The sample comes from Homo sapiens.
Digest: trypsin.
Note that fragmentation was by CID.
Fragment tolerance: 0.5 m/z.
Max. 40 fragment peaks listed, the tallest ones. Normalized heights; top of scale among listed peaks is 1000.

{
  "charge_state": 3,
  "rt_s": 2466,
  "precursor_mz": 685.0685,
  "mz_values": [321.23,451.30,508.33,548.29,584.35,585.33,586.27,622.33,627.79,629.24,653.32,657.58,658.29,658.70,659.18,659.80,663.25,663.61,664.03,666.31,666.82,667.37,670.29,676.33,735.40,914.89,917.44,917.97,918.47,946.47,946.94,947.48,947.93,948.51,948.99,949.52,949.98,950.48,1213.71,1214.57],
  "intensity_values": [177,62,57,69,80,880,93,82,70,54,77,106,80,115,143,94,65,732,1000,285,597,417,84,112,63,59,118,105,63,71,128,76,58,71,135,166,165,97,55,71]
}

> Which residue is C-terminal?
K, lysine.

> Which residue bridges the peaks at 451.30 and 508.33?
The step is 57.03; glycine (G) has residue mass 57.02 and matches it.

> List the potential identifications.
[TMTpro]-K[TMTpro]FM[Oxidation]GTELNGK[TMTpro]
Confidence: 0.99

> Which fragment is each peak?
y1	451.30
y2	508.33
y3	622.33
y4	735.40
y8^2+	585.33
y9^2+	659.18
y6-H2O	947.48

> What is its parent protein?
D-3-phosphoglycerate dehydrogenase (PHGDH, O43175), residues 137 to 146.

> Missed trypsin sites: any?
Missed cleavage count: 1; located after K1.

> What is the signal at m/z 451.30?
That peak, m/z 451.30, is y1: the last residue (K), charge 1+.

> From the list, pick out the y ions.
y1, y2, y3, y4, y8 and y9.